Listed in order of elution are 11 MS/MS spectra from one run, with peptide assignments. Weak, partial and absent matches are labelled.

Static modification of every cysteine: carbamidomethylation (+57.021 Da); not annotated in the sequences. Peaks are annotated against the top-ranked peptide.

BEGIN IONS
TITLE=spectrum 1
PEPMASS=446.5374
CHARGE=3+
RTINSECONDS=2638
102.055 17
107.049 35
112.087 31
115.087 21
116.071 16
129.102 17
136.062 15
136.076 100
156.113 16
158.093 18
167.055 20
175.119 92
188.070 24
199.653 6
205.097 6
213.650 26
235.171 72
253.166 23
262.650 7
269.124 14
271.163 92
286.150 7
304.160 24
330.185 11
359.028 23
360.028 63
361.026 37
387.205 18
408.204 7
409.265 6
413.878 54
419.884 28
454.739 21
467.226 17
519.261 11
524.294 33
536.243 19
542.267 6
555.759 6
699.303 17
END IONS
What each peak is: y1 +R (175.119), y2 +E (304.160), y3 +Y (467.226), b3(2+) +LRR (213.650), b4(2+) +D (271.163), y1-17 (158.093), y2-18 (286.150), y4-98 (536.243), y5-98 (699.303), b2-17 (253.166), b3-17 (409.265), b4-17 (524.294), b4-17(2+) (262.650), b6-98(2+) (387.205), prec-98(3+) (413.878), Imm-E (102.055), Imm-R-17 (112.087), Imm-Y (136.076)
Leading candidate: LRRDYS[Phospho]YER
Match probability: 0.99
Molecular formula: C54H85N18O20P
Mass error: -1.6 ppm
Protein: Protein PRRC2A (PRRC2A, P48634)

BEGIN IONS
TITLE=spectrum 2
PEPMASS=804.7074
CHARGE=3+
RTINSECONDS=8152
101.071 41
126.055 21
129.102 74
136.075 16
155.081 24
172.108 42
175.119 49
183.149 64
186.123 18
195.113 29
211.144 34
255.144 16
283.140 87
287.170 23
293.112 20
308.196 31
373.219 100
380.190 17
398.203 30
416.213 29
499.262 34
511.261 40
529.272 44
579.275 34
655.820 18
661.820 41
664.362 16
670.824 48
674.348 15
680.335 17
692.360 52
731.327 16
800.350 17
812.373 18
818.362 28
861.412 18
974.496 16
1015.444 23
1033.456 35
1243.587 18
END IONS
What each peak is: y1 +R (175.119), y3 +PT (373.219), b3 +TGK (287.170), b4 +E (416.213), b5 +Y (579.275), b6 +I (692.360), b9 +PGQ (974.496), y5-98 (529.272), y7-98 (731.327), y8-98 (818.362), y10-98 (1033.456), y12-98 (1243.587), y13-98(2+) (670.824), b4-18 (398.203), b6-18 (674.348), a6 (664.362), internal PG (155.081), internal IP-28 (183.149), internal GK (186.123), internal PP (195.113), internal IP (211.144), internal PGQ (283.140), internal EY (293.112), internal PPL (308.196), internal PGQP (380.190), Imm-Q (101.071), Imm-Y (136.075)
Leading candidate: TGKEYIPGQPPLSQSSDSS[Phospho]PTR
Match probability: 0.80
Competing matches: TGKEYIPGQPPLSQSSDS[Phospho]SPTR [0.15]
The peaks do not settle the modification site.
Protein: Bifunctional glutamate/proline--tRNA ligase (EPRS1, P07814)

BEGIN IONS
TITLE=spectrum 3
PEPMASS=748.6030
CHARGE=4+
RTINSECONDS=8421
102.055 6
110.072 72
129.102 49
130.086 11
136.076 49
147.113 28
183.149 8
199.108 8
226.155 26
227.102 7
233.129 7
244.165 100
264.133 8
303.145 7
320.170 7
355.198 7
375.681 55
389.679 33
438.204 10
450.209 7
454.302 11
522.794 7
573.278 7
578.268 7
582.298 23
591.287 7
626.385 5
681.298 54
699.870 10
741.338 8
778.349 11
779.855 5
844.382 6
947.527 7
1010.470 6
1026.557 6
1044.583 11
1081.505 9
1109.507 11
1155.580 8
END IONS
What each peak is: y1 +K (147.113), y2 +P (244.165), y4 +PL (454.302), y6 +AT (626.385), y9 +PSH (947.527), y10 +P (1044.583), y10(2+) (522.794), b2 +YR (320.170), y1-18 (129.102), y1-17 (130.086), y2-18 (226.155), b2-17 (303.145), b5-98 (681.298), b6-98 (778.349), b6-98(2+) (389.679), b7-98(2+) (438.204), b9-98 (1109.507), b13-98(2+) (779.855), internal TP (199.108), internal PSHQ (450.209), internal PSHQQ (578.268), internal PPSHAT (591.287), Imm-E (102.055), Imm-H (110.072), Imm-Y (136.076)
Leading candidate: YREYS[Phospho]PPYAPSHQQYPPSHATPLPK
Match probability: 0.99
Molecular formula: C135H192N35O41P
Mass error: +2.6 ppm
Protein: Zinc finger CCCH domain-containing protein 4 (ZC3H4, Q9UPT8)

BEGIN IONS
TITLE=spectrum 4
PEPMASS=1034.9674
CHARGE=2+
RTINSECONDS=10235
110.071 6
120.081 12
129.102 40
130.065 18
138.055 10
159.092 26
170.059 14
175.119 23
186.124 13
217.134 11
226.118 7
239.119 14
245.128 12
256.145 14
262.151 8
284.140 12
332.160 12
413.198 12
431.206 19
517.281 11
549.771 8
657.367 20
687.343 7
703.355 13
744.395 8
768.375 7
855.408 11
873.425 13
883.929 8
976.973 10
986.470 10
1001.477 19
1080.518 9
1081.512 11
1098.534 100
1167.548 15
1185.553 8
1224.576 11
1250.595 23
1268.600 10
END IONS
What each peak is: y1 +R (175.119), y2 +S (262.151), y6 (657.367), y7 +S (744.395), y9 +PC (1001.477), y10 +P (1098.534), y10(2+) (549.771), b2 +WP (284.140), b3 +F (431.206), b6 +SGK (703.355), y10-18 (1080.518), y10-17 (1081.512), y11-98 (1167.548), y12-98 (1268.600), b3-18 (413.198), b8-98 (873.425), b16-98(2+) (855.408), a2 (256.145), internal GK (186.124), internal PF-28 (217.134), internal PF (245.128), internal PFS (332.160), Imm-F (120.081), Imm-W (159.092)
Leading candidate: WPFSGKTS[Phospho]PPCSPANLSR
Match probability: 0.95
Molecular formula: C88H134N25O29PS
Mass error: -1.7 ppm
Protein: Choline-phosphate cytidylyltransferase A (PCYT1A, P49585)

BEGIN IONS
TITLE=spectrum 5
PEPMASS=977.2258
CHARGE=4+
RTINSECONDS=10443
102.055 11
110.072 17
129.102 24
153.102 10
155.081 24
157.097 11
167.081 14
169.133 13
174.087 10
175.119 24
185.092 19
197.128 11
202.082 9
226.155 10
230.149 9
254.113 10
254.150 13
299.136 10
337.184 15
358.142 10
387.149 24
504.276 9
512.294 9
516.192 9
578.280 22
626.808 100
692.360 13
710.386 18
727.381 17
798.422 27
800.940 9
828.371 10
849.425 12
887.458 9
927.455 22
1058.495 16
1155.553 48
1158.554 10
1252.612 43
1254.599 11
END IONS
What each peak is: y1 +R (175.119), y4 +SHL (512.294), y6 +SQ (727.381), y7 +A (798.422), y8 +E (927.455), y9 +M (1058.495), y10 +P (1155.553), y10(2+) (578.280), y11 +P (1252.612), y11(2+) (626.808), b2 +NS (202.082), b3 +P (299.136), b10 (1158.554), b15(2+) (849.425), b7-98 (710.386), b24-17(2+) (1254.599), a2 (174.087), internal GV-28 (129.102), internal PG (155.081), internal GV (157.097), internal SP-18 (167.081), internal PV-28 (169.133), internal SP (185.092), internal PV (197.128), internal TK (230.149), internal PGV (254.150), internal PME (358.142), internal PSSD (387.149), internal PSSDE (516.192), Imm-E (102.055), Imm-H (110.072)
Leading candidate: NSPVTKT[Phospho]PPRDLPTIPGVTSPSSDEPPMEASQSHLR
Match probability: 0.40
Competing matches: NSPVTKTPPRDLPTIPGVTS[Phospho]PSSDEPPMEASQSHLR [0.15]; NSPVT[Phospho]KTPPRDLPTIPGVTSPSSDEPPMEASQSHLR [0.10]; NSPVTKTPPRDLPT[Phospho]IPGVTSPSSDEPPMEASQSHLR [0.05]
The peaks do not settle the modification site.

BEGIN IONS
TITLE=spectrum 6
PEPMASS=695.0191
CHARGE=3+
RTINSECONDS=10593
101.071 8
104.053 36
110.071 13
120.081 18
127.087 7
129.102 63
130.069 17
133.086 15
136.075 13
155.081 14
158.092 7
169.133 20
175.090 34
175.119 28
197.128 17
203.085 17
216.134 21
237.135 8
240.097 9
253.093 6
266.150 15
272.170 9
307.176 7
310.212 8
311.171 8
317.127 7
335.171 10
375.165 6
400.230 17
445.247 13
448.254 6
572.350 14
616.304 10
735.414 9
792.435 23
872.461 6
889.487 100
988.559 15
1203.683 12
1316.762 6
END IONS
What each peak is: y1 +R (175.119), y5 (572.350), y6 +Y (735.414), y7 +G (792.435), y8 +P (889.487), y8(2+) (445.247), y9 +V (988.559), y11 +SK (1203.683), y12 +L (1316.762), b2 +MA (203.085), b3 +N (317.127), y1-17 (158.092), y8-17 (872.461), a2 (175.090), internal PG-28 (127.087), internal PG (155.081), internal PV-28 (169.133), internal PV (197.128), internal SK (216.134), internal PVL (310.212), internal PGYG (375.165), internal PGYGLQ (616.304), Imm-Q (101.071), Imm-M (104.053), Imm-Y (136.075)
Leading candidate: MANSS[Phospho]PVLSKVPGYGLQVR
Match probability: 0.80
Competing matches: MANS[Phospho]SPVLSKVPGYGLQVR [0.15]
The peaks do not settle the modification site.
Protein: Pre-mRNA-splicing factor CWC25 homolog (CWC25, Q9NXE8)

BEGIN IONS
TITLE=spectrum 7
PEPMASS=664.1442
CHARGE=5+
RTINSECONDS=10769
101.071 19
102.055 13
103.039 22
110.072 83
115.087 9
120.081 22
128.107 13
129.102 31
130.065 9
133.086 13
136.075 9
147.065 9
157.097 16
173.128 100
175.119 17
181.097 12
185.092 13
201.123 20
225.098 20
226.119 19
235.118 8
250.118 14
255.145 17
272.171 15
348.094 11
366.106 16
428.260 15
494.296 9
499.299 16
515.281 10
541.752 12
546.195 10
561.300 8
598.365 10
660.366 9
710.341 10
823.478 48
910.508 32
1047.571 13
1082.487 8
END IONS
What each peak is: y1 +R (175.119), y2 +P (272.171), y4 +GV (428.260), y5 +A (499.299), y6 +V (598.365), y8 +PQ (823.478), y9 +S (910.508), y10 +H (1047.571), b2 +TV (201.123), y2-17 (255.145), y10-18(2+) (515.281), a2 (173.128), internal GV-28 (129.102), internal GV (157.097), internal PS (185.092), internal HS (225.098), internal PQ (226.119), internal PH (235.118), internal PST[Phospho]-18 (348.094), internal PST[Phospho] (366.106), Imm-Q (101.071), Imm-E (102.055), Imm-H (110.072), Imm-F (120.081)
Leading candidate: TVPST[Phospho]PTLVVPHRTDGFAEAIHSPQVAGVPR
Match probability: 0.50
Competing matches: TVPS[Phospho]TPTLVVPHRTDGFAEAIHSPQVAGVPR [0.20]; TVPSTPT[Phospho]LVVPHRTDGFAEAIHSPQVAGVPR [0.10]
The peaks do not settle the modification site.
Protein: Nucleoprotein TPR (TPR, P12270)

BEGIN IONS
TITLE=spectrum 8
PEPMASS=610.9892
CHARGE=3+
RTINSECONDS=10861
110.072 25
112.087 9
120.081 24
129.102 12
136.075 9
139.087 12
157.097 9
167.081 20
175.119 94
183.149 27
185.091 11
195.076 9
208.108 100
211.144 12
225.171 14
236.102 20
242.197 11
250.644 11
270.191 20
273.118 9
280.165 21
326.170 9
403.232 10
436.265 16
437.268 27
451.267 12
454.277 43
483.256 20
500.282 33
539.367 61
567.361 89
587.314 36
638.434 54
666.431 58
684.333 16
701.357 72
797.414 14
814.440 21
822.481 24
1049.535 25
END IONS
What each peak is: y1 +R (175.119), y3 +LD (403.232), y4 +P (500.282), y4(2+) (250.644), y5 +S (587.314), y6 +N (701.357), y7 +L (814.440), b2 +RI (270.191), b4 +PS (454.277), b5 +I (567.361), b6 +V (666.431), y2-17 (273.118), y4-17 (483.256), y6-17 (684.333), y7-17 (797.414), b4-18 (436.265), b8-98 (822.481), a2 (242.197), a5 (539.367), a6 (638.434), internal PS-28 (157.097), internal PS-18 (167.081), internal IP-28 (183.149), internal PS (185.091), internal IP (211.144), internal PLD (326.170), Imm-R-17 (112.087)
Leading candidate: RIPSIVSS[Phospho]PLNSPLDR
Match probability: 0.65
Competing matches: RIPSIVS[Phospho]SPLNSPLDR [0.35]
The peaks do not settle the modification site.
Protein: Nuclear pore complex protein Nup153 (NUP153, P49790)

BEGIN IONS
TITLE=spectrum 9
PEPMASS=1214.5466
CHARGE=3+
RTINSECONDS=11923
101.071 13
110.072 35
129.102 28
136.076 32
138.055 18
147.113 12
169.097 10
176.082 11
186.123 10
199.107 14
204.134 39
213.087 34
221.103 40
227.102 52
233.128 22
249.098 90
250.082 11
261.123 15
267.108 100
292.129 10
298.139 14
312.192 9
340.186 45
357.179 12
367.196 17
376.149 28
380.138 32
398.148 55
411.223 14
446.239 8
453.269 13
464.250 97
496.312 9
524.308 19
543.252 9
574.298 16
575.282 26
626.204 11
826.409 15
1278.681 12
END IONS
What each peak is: y1 +K (147.113), y2 +G (204.134), y3 +Y (367.196), y4 +P (464.250), y7 +AYQ (826.409), y11 (1278.681), b2 +EH (267.108), b3 +M (398.148), y1-18 (129.102), y2-18 (186.123), y4-18 (446.239), y5-17 (575.282), b2-18 (249.098), b3-18 (380.138), b5-18 (626.204), internal AP (169.097), internal PE-28 (199.107), internal PD (213.087), internal PE (227.102), internal PY-28 (233.128), internal PY (261.123), internal YQ (292.129), internal APE (298.139), internal PEI (340.186), internal PDY (376.149), internal IAPE (411.223), internal PEII (453.269), internal PEIIA (524.308), Imm-Q (101.071), Imm-H (110.072), Imm-Y (136.076)
Leading candidate: EHMMDGVTTRTFCGT[Phospho]PDYIAPEIIAYQPYGK
Match probability: 0.50
Competing matches: EHMMDGVT[Phospho]TRTFCGTPDYIAPEIIAYQPYGK [0.10]; EHMMDGVTTRT[Phospho]FCGTPDYIAPEIIAYQPYGK [0.10]; EHMMDGVTT[Phospho]RTFCGTPDYIAPEIIAYQPYGK [0.10]
The peaks do not settle the modification site.
Protein: Protein kinase C alpha type (PRKCA, P17252)

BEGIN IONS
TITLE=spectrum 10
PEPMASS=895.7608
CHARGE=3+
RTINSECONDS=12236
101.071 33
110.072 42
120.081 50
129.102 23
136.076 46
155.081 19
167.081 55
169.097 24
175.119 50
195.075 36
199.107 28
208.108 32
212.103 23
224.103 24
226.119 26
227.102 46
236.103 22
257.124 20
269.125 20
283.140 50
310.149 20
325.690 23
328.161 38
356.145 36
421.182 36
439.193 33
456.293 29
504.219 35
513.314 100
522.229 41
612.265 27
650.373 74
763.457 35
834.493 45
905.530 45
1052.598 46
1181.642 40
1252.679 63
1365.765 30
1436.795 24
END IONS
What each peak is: y1 +R (175.119), y4 +PAL (456.293), y5 +G (513.314), y6 +H (650.373), y6(2+) (325.690), y7 +L (763.457), y8 +A (834.493), y9 +A (905.530), y10 +F (1052.598), y11 +E (1181.642), y12 +A (1252.679), y13 +L (1365.765), y14 +A (1436.795), b5-98 (439.193), internal PG (155.081), internal PA (169.097), internal TP (199.107), internal GPA (226.119), internal PE (227.102), internal GAQ (257.124), internal PGQ (283.140), internal GAQA (328.161), internal PEE (356.145), internal PEEGAQ (612.265), Imm-Q (101.071), Imm-H (110.072), Imm-F (120.081)
Leading candidate: SS[Phospho]PGQTPEEGAQALAEFAALHGPALR
Match probability: 0.65
Competing matches: SSPGQT[Phospho]PEEGAQALAEFAALHGPALR [0.25]; S[Phospho]SPGQTPEEGAQALAEFAALHGPALR [0.10]
The peaks do not settle the modification site.
Protein: Tubulin--tyrosine ligase-like protein 12 (TTLL12, Q14166)

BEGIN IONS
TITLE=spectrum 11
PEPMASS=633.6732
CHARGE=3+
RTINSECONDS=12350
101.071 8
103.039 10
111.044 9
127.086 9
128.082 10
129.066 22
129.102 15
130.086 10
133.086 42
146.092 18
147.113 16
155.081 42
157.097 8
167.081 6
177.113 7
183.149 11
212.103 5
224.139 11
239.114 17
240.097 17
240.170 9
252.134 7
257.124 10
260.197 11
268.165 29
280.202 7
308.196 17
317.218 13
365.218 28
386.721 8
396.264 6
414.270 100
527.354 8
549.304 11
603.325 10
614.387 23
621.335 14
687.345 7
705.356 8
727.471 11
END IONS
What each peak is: y1 +K (147.113), y2 +L (260.197), y3 +G (317.218), y4 +P (414.270), y5 +L (527.354), y6 +S (614.387), y7 +L (727.471), b2 +QQ (257.124), b6 (621.335), y1-18 (129.102), y1-17 (130.086), b2-18 (239.114), b2-17 (240.097), b6-18 (603.325), a1 (101.071), internal GP-28 (127.086), internal GP (155.081), internal PLG (268.165), internal PPL (308.196), internal PPLG (365.218), internal PPLGPS (549.304)
Leading candidate: QQPPLGPSS[Phospho]SLLSLPGLK
Match probability: 0.35
Competing matches: QQPPLGPSSS[Phospho]LLSLPGLK [0.35]; QQPPLGPS[Phospho]SSLLSLPGLK [0.30]
The peaks do not settle the modification site.
Protein: TBC1 domain family member 10B (TBC1D10B, Q4KMP7)

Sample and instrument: The analysed material came from Homo sapiens. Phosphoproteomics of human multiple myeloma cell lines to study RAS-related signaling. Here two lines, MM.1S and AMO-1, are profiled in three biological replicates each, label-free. Digestion protease: trypsin. Spectra from Q Exactive Plus, fragmentation method HCD.